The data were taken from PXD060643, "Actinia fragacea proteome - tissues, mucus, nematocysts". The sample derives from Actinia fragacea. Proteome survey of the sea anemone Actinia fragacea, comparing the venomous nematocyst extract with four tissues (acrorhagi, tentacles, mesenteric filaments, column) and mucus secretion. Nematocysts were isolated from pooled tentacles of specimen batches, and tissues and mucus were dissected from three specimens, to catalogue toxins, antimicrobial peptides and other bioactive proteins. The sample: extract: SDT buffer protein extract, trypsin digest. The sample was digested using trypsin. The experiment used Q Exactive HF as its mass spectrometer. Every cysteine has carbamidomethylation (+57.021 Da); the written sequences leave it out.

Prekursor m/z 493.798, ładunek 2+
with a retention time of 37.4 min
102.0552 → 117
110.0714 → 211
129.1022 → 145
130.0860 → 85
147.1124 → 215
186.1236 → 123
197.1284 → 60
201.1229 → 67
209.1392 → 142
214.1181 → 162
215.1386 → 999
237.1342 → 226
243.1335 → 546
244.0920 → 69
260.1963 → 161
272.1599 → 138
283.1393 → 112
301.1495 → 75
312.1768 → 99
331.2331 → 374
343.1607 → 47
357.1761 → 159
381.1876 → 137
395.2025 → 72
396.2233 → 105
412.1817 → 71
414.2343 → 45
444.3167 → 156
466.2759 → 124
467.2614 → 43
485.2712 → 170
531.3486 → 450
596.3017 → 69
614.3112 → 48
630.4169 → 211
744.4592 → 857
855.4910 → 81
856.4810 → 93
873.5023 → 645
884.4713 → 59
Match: IENVSIALK 99%
Elemental formula: C44H79N11O14
Monoisotopic mass: 985.5808 Da
Bonds covered: 8 of 8
Protein match: Filamin-A-like (LOC116305872, A0A6P8IWE9)
Neutral mass: 985.581 Da
Order not fixed by the main ion series: none
Marked peaks:
| m/z | ion |
|---|---|
| 102.0552 | immonium E |
| 129.1022 | y1-H2O |
| 130.0860 | y1-NH3 |
| 147.1124 | y1 |
| 186.1236 | int. NV-CO |
| 201.1229 | int. SI |
| 214.1181 | int. NV |
| 215.1386 | a2 |
| 243.1335 | b2 |
| 244.0920 | int. EN |
| 260.1963 | y2 |
| 272.1599 | int. SIA |
| 283.1393 | int. NVS-H2O |
| 301.1495 | int. NVS |
| 331.2331 | y3 |
| 343.1607 | int. ENV |
| 357.1761 | b3 |
| 414.2343 | int. NVSI |
| 444.3167 | y4 |
| 531.3486 | y5 |
| 630.4169 | y6 |
| 744.4592 | y7 |
| 855.4910 | y8-H2O |
| 856.4810 | y8-NH3 |
| 873.5023 | y8 |